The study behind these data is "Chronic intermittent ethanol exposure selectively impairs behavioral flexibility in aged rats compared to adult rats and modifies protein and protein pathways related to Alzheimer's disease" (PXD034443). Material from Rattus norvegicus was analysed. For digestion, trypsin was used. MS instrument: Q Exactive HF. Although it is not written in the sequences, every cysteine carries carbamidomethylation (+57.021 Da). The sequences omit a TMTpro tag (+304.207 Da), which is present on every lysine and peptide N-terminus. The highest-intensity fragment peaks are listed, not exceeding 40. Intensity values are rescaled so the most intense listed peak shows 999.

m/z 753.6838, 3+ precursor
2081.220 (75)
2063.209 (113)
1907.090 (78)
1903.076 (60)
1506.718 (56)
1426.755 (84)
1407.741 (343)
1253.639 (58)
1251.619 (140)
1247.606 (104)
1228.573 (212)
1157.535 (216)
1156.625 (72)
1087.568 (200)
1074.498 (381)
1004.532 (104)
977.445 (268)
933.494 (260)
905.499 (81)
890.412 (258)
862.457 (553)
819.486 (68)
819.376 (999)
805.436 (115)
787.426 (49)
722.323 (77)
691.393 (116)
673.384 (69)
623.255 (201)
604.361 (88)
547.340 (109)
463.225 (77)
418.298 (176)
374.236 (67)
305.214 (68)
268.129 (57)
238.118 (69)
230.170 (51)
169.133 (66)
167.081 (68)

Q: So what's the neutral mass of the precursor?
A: 2258.030 Da, which is the difference m/z − 1.00728 multiplied by 3.

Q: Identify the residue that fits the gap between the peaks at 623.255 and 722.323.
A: The spacing comes out at 99.068. That corresponds to valine (V), residue mass 99.068.

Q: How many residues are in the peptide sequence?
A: 20 residues.

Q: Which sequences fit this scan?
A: IEGSNGAAT(ph)PSAPVCGSGSR (confident)

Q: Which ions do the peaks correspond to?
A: tag ion 305.214, b1 418.298, y5 463.225, b2 547.340, b3 604.361, y6 623.255, b4-H2O 673.384, b4 691.393, y7 722.323, b5-H2O 787.426, b5 805.436, y8 819.376, b6 862.457, y9 890.412, a7 905.499, b7 933.494, y10 977.445, b8 1004.532, y11 1074.498, b9-H3PO4 1087.568, y12-H3PO4 1157.535, y13-H3PO4 1228.573